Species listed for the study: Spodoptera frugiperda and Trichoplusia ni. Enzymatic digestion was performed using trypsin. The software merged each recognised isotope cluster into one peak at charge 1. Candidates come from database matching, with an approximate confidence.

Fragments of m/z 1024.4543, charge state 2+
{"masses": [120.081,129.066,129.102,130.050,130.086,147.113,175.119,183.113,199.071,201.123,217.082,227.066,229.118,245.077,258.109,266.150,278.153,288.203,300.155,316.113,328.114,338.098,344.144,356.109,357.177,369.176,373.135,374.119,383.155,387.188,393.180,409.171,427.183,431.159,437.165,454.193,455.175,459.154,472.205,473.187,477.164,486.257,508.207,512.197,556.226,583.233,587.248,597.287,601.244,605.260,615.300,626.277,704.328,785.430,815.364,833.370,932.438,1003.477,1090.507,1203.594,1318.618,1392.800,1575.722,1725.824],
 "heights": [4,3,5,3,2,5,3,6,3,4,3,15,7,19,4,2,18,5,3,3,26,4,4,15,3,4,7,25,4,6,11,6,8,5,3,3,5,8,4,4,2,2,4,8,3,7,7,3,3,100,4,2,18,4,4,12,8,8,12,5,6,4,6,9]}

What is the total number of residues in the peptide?
The peptide has 19 residues.

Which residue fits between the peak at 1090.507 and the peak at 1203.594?
The gap comes to 113.087. The residue that fits is leucine or isoleucine (L/I), residue mass 113.084.

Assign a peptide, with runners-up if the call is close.
1) EDEVGAEDLSAVEVPDDMK	firm

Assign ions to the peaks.
y5 = 605.260; int PDD = 328.114; b3 = 374.119; b2 = 245.077; y2 = 278.153; y6 = 704.328; b2-H2O = 227.066; b3-H2O = 356.109; y7 = 833.370; y10 = 1090.507; y3 = 393.180; int PDDM = 459.154; y9 = 1003.477; b5-H2O = 512.197; y8 = 932.438; int VPDD = 427.183; int GAED = 373.135; y5-H2O = 587.248; int EV = 229.118; b6-H2O = 583.233; int LS-H2O = 183.113; int DLSA = 387.188; y12 = 1318.618; y15 = 1575.722; y1 = 147.113; b4-H2O = 455.175; y1-H2O = 129.102; y11 = 1203.594; y7-H2O = 815.364; int DEV = 344.144; y4 = 508.207; int LS = 201.123; int GAE = 258.109; b4 = 473.187; int AED = 316.113; int GA = 129.066; b6 = 601.244; int EVGA = 357.177; int AVE = 300.155; a2 = 217.082; y1-NH3 = 130.086

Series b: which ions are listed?
b2, b3, b4 and b6.

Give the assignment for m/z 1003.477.
That peak, m/z 1003.477, is y9: the last 9 residues (AVEVPDDMK), charge 1+.

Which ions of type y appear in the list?
y1, y2, y3, y4, y5, y6, y7, y8, y9, y10, y11, y12 and y15.